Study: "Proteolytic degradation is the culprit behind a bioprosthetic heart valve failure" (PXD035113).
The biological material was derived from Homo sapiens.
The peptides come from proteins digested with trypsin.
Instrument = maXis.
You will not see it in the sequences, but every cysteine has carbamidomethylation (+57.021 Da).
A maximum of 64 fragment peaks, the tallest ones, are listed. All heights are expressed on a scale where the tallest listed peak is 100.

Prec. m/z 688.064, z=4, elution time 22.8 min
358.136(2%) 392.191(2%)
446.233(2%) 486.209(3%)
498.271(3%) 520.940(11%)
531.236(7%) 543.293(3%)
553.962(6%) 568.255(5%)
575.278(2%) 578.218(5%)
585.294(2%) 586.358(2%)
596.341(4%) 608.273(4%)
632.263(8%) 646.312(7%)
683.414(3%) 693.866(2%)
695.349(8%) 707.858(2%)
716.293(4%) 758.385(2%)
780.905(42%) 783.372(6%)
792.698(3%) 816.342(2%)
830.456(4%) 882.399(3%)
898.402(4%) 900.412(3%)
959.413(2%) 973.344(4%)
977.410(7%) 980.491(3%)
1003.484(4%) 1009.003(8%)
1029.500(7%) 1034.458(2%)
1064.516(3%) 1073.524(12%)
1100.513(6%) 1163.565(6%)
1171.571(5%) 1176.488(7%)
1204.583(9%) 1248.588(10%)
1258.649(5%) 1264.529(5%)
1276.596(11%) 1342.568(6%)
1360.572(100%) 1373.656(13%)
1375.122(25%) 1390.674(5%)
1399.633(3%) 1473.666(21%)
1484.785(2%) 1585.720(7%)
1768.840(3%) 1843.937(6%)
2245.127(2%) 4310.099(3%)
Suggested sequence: MDKEETKDWILPSDYDHAEAEAR (confidence 99%)
Modified residues: none
Molecular formula: C118H177N31O43S
Organism: Homo sapiens
Precursor neutral mass: 2748.227 Da
Residues the ladder does not order: M1-D8, W9-I10, A20-R23
Peaks accounted for: {"y12": 1360.572, "prec++": 1375.122, "y13": 1473.666, "b10": 1276.596, "a10": 1248.588, "y11++": 632.263, "b11++": 695.349, "y10": 1176.488, "y9++": 531.236, "y6": 646.312, "b8": 977.410, "y12-H2O": 1342.568, "y7": 783.372, "y8": 898.402, "b6-H2O": 716.293, "b4-H2O": 486.209, "int(KDWI)": 543.293, "y4": 446.233, "b3-NH3": 358.136, "b8-H2O": 959.413, "y5": 575.278, "y7++": 392.191}